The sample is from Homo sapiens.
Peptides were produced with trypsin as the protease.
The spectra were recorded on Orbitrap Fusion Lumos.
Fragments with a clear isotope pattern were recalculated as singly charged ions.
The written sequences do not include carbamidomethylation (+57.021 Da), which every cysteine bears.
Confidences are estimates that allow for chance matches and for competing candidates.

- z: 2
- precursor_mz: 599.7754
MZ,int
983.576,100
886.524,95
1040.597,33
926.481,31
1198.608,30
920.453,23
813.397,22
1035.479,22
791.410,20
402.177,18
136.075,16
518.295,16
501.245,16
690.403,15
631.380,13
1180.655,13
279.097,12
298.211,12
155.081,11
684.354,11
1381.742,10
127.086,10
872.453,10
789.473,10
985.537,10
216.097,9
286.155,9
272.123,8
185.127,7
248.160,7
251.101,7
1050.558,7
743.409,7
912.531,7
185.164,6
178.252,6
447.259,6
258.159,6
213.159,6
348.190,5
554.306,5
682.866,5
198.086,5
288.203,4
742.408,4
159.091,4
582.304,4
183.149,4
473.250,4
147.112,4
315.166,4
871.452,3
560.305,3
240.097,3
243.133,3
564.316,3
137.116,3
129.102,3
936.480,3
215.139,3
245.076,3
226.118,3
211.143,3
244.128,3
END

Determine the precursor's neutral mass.
Result 1197.536 Da; calc: (m/z − 1.00728) × 2.

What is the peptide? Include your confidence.
YDECLAVYR(+10.01) (0.99)

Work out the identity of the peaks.
y1 at 185.127; y2 at 348.190; y3 at 447.259; y4 at 518.295; y5 at 631.380; y6 at 791.410; y7 at 920.453; y8 at 1035.479; b2 at 279.097; a2 at 251.101; Y immonium at 136.075